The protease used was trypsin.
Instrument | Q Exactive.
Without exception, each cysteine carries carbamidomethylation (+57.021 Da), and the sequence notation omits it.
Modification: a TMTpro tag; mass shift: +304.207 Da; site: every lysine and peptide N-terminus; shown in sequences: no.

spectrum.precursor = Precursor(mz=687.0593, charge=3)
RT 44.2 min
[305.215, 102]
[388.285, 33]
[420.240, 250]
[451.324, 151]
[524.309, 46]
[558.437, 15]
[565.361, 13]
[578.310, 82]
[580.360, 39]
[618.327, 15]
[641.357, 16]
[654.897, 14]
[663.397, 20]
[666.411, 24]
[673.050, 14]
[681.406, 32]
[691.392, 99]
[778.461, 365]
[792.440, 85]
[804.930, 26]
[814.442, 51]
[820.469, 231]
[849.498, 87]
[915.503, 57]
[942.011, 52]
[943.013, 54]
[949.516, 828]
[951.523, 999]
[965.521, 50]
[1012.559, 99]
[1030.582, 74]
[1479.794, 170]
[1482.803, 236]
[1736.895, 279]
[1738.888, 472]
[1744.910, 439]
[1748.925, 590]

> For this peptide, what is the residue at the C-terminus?
Lysine, symbol K.

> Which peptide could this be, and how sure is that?
* DGTITVRYAPTEK (confident, 99%)

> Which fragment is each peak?
305.215	intact tag
420.240	b1+
524.309	b7++
578.310	b3+
580.360	y2+
641.357	b9++
663.397	y3-H2O+
681.406	y3+
691.392	b4+
778.461	y4+
792.440	b5+
804.930	b12++
820.469	y12++
849.498	y5+
1012.559	y6+
1030.582	b7-NH3+

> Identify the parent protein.
Filamin-C (FLNC, Q14315), residues 1819 to 1831.

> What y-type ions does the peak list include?
y2, y3, y4, y5, y6 and y12.

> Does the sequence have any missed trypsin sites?
missed=1; after R7.

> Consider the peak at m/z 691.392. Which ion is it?
Ion b4+ is the peak at m/z 691.392: the first 4 residues (DGTI), charge 1+.